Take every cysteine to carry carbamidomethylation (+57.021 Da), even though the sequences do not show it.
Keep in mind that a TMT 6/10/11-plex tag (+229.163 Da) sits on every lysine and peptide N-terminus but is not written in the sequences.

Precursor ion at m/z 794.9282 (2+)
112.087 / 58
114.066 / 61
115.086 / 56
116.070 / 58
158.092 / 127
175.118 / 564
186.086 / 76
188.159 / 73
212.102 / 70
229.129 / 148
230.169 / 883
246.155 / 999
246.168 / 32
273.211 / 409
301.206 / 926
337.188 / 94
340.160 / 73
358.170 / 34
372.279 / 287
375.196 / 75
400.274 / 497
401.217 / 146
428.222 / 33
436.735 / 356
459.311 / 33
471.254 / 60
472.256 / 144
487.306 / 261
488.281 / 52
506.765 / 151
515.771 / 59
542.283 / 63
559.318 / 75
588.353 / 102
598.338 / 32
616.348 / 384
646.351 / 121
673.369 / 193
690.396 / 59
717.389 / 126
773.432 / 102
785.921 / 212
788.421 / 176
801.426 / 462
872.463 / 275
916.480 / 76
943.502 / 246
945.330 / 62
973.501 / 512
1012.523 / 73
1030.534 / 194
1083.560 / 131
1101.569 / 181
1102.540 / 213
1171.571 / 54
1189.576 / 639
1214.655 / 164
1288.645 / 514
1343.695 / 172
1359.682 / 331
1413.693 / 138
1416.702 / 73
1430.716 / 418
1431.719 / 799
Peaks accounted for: Imm-R-NH3 (112.087); y1-NH3 (158.092); y1 (175.118); int(GQ) (186.086); y2-NH3 (229.129); intact tag (230.169); y2 (246.155); a1 (273.211); b1 (301.206); y3-NH3 (358.170); a2 (372.279); y3 (375.196); b2 (400.274); a3 (459.311); y4-NH3 (471.254); b3 (487.306); y4 (488.281); y5 (559.318); a4 (588.353); b4-H2O (598.338); b4 (616.348); y6 (646.351); b5 (673.369); y7 (717.389); a6 (773.432); prec-H2O²⁺ (785.921); y8 (788.421); b6 (801.426); b7 (872.463); y9 (916.480); b8 (943.502); y10 (973.501); b9-H2O (1012.523); b9 (1030.534); b10-H2O (1083.560); b10 (1101.569); y11 (1102.540); y12-H2O (1171.571); y12 (1189.576); b11 (1214.655); y13 (1288.645); b12 (1343.695)
Assignment: AVSEGQAASALEAR
Match probability: 0.99
PTMs: only the fixed ones
Theoretical neutral mass: 1587.8419 Da
Mass error: -0.1 ppm
Share of listed intensity explained: 77%
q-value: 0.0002
Protein: Uncharacterized protein (CHLRE_18g749797v5, A0A2K3CNK3)
Species: Chlamydomonas reinhardtii

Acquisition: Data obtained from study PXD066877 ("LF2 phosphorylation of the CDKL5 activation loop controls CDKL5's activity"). Sample species: Chlamydomonas reinhardtii. Digestion of the proteins employed trypsin. The fragmentation method was HCD.